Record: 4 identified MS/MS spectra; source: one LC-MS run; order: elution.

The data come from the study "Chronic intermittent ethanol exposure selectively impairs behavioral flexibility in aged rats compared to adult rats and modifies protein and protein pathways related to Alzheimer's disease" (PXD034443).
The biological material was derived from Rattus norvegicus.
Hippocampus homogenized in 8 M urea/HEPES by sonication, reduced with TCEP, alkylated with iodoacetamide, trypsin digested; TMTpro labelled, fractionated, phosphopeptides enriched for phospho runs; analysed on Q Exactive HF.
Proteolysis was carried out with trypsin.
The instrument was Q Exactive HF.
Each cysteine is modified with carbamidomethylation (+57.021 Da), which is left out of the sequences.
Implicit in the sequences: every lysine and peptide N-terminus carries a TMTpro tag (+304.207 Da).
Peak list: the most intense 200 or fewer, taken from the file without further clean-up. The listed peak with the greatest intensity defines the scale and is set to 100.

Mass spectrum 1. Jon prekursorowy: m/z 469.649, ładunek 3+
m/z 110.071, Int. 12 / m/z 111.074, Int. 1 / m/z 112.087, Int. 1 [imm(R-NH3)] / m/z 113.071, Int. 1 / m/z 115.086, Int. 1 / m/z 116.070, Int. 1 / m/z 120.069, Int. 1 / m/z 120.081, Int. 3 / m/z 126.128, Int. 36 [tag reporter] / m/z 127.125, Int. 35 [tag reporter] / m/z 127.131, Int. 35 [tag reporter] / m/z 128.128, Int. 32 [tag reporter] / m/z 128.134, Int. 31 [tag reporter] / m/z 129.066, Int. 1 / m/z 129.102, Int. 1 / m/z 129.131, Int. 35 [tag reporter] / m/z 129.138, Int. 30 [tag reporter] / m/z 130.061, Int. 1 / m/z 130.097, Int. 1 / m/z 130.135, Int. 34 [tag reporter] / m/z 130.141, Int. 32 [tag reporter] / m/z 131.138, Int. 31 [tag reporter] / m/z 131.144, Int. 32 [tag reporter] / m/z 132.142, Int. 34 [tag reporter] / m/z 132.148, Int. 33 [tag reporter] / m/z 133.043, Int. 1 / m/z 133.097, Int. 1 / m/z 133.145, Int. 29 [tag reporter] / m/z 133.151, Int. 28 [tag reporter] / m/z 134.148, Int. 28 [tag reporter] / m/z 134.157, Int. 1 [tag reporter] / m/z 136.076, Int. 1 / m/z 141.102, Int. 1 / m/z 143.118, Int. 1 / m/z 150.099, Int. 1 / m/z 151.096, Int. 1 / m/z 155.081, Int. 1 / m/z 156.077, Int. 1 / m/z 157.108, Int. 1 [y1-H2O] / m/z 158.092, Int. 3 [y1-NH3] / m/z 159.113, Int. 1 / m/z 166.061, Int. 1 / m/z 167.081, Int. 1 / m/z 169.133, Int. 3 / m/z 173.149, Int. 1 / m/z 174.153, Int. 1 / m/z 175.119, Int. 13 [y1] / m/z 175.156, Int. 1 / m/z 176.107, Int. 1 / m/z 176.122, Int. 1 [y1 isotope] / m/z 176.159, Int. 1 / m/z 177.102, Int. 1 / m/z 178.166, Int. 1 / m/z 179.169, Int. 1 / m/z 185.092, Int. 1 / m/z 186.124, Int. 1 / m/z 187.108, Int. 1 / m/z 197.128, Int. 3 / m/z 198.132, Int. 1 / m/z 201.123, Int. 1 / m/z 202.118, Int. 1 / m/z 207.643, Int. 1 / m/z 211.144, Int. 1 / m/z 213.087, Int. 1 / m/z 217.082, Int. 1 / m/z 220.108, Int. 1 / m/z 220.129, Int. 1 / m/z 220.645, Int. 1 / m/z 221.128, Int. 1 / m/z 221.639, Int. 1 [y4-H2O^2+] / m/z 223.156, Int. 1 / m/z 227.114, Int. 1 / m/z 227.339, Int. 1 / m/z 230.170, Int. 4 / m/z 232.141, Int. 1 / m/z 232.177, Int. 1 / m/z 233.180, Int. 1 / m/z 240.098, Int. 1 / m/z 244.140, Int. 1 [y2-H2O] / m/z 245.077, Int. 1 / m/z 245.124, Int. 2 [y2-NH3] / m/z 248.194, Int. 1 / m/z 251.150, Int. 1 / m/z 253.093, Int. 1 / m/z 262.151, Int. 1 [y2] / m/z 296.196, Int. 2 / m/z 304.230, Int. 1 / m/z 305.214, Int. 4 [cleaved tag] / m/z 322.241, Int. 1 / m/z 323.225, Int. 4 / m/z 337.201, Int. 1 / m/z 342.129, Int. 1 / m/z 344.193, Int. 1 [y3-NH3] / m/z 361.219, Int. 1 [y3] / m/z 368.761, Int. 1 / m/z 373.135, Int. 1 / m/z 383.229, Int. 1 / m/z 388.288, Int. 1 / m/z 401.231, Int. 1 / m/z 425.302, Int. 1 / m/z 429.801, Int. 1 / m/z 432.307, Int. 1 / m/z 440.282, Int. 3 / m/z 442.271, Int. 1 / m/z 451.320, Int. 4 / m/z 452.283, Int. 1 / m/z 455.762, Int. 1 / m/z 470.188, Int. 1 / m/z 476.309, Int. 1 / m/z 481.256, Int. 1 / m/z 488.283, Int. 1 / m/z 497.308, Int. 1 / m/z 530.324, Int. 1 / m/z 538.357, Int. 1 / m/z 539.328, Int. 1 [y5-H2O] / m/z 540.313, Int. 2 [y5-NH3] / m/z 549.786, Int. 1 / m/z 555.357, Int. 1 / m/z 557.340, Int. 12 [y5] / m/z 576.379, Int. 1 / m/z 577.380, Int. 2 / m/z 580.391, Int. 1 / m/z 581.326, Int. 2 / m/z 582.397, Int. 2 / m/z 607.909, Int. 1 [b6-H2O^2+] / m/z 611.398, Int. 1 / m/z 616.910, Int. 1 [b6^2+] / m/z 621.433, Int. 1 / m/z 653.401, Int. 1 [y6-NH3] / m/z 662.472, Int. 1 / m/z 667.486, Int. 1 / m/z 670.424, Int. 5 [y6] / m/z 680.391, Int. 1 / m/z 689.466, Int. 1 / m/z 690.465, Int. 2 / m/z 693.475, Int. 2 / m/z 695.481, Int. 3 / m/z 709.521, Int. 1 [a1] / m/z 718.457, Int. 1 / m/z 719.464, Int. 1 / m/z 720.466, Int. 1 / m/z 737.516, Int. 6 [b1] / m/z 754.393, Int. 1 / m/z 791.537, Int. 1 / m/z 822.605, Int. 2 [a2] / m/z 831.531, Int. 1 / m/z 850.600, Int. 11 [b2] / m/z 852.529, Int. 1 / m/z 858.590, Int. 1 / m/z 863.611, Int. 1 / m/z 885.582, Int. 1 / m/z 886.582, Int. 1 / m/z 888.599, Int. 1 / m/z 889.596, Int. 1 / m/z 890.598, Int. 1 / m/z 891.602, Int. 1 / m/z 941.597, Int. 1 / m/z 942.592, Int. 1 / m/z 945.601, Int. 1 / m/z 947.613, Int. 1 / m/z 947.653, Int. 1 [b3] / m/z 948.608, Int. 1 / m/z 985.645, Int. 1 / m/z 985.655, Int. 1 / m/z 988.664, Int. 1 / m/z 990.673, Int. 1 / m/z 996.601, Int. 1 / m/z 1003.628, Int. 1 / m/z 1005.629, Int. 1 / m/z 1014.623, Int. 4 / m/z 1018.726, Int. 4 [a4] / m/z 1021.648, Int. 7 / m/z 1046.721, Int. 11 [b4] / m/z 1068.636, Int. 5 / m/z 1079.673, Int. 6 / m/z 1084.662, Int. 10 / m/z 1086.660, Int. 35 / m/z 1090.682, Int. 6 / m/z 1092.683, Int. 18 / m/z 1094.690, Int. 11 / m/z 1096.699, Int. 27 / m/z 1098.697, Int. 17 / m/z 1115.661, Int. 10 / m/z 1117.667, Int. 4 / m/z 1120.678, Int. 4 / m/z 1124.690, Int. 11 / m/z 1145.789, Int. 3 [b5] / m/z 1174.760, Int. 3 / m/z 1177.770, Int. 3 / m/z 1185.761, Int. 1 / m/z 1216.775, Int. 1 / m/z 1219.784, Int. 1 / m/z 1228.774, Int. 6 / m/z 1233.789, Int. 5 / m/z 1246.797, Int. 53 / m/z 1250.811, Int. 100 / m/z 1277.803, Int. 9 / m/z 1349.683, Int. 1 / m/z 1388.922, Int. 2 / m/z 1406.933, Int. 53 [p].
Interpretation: KIPVVSR (0.90)
Share of listed intensity explained: 59%
Bonds covered: 6 of 6
Taxon: Rattus norvegicus
Measured neutral mass: 1405.925 Da

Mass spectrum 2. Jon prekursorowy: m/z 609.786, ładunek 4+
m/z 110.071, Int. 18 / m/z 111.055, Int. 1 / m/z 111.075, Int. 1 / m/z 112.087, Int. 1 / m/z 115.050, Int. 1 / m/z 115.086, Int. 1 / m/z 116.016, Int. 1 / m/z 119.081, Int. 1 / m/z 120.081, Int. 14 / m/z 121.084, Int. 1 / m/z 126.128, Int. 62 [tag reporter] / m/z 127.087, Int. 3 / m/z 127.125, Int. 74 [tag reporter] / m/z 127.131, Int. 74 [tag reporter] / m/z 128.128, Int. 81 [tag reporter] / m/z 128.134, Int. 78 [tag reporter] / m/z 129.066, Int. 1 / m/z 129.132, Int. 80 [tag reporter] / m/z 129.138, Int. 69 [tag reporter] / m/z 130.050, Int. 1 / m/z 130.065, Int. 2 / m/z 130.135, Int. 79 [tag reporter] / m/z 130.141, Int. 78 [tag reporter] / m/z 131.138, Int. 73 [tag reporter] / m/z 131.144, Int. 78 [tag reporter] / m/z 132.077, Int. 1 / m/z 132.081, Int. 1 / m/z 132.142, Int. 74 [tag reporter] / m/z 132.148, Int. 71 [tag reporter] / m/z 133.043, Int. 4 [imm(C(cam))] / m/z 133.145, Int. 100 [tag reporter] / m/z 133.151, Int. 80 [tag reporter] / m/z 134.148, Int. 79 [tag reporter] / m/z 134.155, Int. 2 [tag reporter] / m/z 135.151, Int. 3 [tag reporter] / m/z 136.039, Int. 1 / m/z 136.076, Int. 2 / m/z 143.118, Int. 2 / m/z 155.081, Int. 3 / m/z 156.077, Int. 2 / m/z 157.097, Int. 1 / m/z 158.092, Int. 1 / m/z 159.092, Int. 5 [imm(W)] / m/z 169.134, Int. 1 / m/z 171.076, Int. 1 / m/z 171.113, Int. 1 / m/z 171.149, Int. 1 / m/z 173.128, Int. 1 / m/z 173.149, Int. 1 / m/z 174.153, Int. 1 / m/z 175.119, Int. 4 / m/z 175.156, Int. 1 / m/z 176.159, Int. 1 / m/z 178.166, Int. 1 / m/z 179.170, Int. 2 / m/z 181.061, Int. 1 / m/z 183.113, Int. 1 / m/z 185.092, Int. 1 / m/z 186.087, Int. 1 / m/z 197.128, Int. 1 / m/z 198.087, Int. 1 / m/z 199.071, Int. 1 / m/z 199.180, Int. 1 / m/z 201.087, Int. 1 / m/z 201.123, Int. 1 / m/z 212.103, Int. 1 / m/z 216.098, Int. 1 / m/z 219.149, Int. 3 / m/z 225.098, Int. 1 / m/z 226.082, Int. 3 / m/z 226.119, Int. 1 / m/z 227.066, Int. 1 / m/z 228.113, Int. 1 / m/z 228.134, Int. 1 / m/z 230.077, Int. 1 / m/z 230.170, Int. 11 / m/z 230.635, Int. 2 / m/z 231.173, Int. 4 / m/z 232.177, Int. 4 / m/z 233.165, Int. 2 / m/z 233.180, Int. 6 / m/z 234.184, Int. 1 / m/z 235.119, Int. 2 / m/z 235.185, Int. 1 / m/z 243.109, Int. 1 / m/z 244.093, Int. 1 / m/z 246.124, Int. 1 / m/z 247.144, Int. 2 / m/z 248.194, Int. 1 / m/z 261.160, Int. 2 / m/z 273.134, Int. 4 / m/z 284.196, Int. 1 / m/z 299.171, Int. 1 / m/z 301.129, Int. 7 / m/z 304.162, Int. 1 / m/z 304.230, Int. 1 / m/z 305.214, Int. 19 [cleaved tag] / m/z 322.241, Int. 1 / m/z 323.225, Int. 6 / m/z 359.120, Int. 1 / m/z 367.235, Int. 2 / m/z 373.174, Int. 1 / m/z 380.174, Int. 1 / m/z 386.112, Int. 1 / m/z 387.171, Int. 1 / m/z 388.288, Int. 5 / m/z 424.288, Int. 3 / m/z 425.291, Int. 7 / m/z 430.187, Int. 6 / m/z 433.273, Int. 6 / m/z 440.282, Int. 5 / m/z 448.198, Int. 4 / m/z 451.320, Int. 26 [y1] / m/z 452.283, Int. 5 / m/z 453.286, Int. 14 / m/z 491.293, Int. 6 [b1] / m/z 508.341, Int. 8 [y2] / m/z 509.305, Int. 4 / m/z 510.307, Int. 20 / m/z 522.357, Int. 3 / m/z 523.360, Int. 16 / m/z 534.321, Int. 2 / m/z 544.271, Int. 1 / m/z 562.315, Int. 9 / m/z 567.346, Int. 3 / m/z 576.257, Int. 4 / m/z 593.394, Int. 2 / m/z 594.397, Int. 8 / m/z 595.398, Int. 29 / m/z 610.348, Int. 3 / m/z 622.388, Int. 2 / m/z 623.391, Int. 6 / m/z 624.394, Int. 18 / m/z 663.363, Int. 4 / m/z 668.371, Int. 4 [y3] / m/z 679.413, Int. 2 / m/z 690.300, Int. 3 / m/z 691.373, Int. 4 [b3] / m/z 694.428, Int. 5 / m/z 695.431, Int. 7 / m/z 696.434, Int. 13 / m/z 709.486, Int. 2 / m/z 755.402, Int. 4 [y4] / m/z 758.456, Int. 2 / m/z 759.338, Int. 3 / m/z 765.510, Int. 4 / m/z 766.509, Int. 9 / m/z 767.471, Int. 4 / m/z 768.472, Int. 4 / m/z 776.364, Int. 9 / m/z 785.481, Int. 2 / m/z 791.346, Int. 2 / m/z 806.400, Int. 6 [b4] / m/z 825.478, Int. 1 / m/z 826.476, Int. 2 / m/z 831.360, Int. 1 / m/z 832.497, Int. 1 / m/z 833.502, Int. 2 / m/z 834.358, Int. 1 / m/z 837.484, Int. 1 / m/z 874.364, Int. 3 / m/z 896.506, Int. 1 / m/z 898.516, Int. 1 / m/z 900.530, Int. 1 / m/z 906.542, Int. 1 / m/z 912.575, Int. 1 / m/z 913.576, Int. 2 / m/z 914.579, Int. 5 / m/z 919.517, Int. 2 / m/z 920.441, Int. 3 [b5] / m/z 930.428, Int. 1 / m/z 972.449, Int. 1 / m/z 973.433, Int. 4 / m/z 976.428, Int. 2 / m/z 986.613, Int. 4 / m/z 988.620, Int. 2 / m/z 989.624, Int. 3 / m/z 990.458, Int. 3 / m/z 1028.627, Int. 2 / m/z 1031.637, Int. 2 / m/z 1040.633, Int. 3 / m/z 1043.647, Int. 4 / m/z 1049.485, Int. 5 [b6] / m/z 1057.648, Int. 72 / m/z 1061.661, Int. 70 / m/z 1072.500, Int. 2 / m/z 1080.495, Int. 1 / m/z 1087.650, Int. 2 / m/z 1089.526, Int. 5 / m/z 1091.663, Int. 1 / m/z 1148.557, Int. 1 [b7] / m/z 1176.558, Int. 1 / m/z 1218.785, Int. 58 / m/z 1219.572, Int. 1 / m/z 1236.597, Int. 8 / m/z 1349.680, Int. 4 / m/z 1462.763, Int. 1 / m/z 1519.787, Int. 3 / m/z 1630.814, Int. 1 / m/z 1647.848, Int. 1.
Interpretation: WAEDNEVQNCMSCGK (0.90)
Share of listed intensity explained: 65%
Bonds covered: 10 of 14
Taxon: Rattus norvegicus
Measured neutral mass: 2435.115 Da

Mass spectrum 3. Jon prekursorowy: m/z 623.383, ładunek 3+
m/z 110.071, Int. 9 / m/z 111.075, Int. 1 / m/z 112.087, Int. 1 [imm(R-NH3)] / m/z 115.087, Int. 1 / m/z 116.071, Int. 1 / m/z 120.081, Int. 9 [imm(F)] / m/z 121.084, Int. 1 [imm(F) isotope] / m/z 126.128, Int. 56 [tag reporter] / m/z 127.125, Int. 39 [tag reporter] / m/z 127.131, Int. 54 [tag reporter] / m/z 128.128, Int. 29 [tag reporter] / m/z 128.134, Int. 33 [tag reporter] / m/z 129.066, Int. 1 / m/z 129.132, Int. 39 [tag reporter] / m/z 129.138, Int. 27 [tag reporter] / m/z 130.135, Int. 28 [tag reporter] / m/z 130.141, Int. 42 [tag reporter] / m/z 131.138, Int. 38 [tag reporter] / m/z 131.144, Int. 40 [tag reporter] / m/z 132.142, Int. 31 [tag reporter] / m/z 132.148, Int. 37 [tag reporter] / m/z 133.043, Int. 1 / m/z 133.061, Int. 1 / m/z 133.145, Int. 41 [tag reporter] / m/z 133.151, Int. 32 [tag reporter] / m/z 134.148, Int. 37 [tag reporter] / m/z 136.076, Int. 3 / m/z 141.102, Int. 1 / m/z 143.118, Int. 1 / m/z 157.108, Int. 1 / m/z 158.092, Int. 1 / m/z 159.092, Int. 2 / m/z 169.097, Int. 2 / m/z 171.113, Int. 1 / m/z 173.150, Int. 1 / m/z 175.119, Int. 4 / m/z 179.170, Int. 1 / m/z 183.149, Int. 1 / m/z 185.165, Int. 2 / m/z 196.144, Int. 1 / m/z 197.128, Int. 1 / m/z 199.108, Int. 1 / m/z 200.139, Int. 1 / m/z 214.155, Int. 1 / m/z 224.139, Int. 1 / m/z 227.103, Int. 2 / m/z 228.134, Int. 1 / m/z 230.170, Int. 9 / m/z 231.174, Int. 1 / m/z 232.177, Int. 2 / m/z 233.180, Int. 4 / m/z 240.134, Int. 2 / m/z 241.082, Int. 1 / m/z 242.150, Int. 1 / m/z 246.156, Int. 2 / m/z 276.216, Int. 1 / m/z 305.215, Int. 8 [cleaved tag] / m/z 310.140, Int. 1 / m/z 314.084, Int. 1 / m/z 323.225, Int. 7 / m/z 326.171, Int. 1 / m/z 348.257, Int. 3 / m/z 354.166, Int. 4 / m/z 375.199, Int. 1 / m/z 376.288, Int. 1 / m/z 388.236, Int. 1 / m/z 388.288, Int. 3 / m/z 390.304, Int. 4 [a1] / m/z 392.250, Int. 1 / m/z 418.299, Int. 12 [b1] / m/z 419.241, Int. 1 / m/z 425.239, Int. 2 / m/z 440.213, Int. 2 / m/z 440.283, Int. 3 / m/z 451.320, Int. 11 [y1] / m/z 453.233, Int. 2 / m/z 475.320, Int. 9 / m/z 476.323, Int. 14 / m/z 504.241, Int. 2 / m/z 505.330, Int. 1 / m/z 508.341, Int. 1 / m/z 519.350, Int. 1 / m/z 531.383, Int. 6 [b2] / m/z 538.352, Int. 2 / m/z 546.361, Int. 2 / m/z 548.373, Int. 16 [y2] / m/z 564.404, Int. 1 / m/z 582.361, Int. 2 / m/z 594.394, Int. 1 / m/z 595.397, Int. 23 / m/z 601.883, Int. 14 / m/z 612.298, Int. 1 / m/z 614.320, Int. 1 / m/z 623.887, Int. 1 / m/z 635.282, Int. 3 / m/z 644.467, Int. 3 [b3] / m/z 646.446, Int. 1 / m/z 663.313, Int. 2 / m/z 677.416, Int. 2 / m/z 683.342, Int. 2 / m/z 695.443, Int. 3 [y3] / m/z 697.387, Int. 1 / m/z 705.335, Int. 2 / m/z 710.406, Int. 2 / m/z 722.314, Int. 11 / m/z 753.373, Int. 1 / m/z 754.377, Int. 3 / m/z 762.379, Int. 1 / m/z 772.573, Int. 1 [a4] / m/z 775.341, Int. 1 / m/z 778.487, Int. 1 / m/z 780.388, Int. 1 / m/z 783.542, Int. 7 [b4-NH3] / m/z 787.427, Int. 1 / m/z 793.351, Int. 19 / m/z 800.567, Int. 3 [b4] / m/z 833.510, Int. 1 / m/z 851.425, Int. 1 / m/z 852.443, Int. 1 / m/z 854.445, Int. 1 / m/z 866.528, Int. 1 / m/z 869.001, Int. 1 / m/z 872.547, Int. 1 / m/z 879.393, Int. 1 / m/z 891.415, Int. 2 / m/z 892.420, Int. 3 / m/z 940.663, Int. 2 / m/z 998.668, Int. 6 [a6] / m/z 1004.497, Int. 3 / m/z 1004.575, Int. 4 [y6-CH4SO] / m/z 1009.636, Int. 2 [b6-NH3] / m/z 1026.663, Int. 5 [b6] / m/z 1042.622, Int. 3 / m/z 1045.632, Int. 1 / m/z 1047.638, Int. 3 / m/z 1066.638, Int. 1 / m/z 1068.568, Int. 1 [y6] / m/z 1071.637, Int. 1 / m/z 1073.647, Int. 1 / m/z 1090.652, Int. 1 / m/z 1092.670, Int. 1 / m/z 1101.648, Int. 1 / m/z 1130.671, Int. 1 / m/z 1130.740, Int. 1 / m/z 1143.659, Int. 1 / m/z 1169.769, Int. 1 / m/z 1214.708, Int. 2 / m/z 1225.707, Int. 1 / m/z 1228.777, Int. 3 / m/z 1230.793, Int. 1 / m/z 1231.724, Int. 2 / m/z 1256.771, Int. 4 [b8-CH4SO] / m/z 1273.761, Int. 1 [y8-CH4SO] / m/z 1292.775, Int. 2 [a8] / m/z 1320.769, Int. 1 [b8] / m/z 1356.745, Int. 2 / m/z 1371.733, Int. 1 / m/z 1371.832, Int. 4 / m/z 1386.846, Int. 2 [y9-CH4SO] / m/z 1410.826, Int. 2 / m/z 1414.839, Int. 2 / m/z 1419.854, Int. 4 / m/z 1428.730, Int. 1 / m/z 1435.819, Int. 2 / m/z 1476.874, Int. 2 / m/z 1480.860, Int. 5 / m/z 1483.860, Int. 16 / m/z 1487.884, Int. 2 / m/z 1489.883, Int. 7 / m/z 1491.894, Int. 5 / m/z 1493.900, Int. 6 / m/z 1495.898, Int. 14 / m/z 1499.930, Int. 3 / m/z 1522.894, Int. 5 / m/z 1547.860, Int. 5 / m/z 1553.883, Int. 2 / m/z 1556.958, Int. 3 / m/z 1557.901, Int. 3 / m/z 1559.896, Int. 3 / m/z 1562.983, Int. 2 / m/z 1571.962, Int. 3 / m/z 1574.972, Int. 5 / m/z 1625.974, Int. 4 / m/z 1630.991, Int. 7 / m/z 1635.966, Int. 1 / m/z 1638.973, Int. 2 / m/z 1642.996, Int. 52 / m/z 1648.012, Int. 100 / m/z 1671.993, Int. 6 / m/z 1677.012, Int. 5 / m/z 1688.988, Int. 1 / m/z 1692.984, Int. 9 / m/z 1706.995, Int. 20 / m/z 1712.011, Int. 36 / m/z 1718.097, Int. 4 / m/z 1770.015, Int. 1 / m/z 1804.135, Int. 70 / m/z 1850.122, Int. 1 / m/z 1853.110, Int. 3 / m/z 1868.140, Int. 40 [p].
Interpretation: ILIRPEM(+15.99)FPK (0.90)
Share of listed intensity explained: 52%
Bonds covered: 8 of 9
Taxon: Rattus norvegicus
Measured neutral mass: 1867.127 Da

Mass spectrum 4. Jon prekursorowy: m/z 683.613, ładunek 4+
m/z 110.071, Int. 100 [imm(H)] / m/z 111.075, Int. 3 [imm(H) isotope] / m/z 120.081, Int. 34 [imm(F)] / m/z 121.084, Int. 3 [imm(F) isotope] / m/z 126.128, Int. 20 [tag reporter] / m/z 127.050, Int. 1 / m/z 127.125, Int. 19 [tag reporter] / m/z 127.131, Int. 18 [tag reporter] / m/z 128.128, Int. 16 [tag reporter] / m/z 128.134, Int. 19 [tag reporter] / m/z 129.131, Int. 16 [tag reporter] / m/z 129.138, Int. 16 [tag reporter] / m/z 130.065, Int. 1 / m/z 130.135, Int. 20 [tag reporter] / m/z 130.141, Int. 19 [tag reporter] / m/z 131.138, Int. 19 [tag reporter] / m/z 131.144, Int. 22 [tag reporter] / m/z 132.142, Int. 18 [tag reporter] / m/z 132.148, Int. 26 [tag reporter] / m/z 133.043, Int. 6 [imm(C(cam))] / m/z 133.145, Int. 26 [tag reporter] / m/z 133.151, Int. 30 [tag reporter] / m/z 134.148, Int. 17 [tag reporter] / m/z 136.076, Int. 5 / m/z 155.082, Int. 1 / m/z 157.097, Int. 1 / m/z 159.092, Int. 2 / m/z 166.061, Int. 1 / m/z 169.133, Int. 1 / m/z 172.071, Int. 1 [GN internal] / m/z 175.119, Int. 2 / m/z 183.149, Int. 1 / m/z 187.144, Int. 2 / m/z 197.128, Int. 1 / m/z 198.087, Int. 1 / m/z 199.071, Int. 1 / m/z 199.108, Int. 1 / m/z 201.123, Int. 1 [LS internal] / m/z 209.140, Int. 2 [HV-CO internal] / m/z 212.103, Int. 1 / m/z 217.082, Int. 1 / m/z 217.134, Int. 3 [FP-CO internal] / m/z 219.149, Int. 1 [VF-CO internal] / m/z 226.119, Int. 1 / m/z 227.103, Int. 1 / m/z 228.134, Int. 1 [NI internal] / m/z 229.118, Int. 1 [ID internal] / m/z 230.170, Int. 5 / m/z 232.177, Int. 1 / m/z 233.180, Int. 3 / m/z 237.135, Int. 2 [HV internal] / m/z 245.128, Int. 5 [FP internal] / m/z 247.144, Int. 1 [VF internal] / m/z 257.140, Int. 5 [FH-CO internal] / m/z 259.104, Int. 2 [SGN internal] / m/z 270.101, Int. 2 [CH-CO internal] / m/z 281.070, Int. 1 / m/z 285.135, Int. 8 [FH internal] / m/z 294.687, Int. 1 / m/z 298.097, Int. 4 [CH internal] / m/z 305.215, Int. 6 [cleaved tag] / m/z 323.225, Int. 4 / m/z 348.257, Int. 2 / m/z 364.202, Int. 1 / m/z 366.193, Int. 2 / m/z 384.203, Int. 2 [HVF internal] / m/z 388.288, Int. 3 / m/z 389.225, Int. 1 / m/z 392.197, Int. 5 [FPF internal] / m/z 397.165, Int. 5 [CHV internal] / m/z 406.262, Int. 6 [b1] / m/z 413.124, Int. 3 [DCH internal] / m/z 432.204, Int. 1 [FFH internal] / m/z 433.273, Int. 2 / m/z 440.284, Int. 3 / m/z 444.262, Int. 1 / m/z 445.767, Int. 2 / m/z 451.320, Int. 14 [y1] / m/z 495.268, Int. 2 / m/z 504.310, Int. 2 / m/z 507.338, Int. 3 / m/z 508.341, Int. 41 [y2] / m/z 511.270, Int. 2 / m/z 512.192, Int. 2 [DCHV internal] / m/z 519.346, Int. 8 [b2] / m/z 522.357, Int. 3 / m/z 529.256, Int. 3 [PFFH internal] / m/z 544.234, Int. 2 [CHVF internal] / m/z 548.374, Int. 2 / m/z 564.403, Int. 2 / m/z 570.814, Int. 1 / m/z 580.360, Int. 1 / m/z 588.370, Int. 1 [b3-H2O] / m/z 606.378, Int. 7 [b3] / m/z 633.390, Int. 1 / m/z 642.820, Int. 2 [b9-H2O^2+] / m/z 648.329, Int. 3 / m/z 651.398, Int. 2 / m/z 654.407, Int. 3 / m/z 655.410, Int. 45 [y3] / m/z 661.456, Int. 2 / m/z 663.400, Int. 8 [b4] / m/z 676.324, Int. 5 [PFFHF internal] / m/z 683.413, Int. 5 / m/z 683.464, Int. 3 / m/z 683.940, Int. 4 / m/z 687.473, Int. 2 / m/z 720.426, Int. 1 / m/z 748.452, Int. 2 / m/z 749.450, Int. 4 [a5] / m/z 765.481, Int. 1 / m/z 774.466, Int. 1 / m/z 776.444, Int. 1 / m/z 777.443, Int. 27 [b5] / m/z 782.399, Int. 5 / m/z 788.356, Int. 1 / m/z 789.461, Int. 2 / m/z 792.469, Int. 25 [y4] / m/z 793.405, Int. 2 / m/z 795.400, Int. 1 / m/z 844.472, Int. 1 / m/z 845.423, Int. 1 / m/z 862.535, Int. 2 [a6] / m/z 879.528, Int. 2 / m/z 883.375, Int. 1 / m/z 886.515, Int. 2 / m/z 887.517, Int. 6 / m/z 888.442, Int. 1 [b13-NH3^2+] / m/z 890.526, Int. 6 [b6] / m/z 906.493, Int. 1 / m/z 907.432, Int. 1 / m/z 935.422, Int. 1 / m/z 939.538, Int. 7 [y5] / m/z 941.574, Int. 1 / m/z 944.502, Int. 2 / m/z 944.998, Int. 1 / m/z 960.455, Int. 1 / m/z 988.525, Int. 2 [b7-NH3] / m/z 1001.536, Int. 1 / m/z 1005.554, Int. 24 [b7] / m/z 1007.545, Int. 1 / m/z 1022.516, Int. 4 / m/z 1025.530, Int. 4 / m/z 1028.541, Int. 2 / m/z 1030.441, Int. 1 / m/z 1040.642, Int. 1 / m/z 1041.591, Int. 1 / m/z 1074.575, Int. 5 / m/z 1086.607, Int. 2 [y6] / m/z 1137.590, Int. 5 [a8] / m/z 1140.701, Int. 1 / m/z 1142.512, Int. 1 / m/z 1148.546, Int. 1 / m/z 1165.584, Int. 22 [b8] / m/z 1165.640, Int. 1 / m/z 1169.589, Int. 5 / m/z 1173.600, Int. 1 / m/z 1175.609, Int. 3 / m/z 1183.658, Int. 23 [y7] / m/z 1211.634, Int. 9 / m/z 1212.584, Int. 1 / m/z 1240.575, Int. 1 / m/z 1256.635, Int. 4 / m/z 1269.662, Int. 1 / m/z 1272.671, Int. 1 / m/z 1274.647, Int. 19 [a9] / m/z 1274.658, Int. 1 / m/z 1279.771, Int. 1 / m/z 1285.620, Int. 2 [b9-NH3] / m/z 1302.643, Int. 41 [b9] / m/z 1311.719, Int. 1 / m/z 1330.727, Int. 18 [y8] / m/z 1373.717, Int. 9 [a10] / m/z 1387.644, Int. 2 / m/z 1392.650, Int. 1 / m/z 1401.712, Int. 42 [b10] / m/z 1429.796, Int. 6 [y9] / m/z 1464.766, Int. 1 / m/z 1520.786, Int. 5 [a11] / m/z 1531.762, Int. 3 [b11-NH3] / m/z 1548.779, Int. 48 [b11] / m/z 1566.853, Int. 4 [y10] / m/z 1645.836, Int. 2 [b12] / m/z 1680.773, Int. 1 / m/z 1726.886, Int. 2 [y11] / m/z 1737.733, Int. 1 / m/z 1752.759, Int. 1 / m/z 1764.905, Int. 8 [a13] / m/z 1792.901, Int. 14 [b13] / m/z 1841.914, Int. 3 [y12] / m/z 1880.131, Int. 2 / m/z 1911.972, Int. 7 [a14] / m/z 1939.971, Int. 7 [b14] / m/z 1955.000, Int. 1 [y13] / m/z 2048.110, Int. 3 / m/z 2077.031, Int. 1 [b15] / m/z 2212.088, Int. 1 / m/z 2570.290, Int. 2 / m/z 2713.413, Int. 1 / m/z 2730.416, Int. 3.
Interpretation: TLSGNIDCHVFPFFHFGK (0.99)
Share of listed intensity explained: 83%
Bonds covered: 17 of 17
Taxon: Rattus norvegicus
Measured neutral mass: 2730.423 Da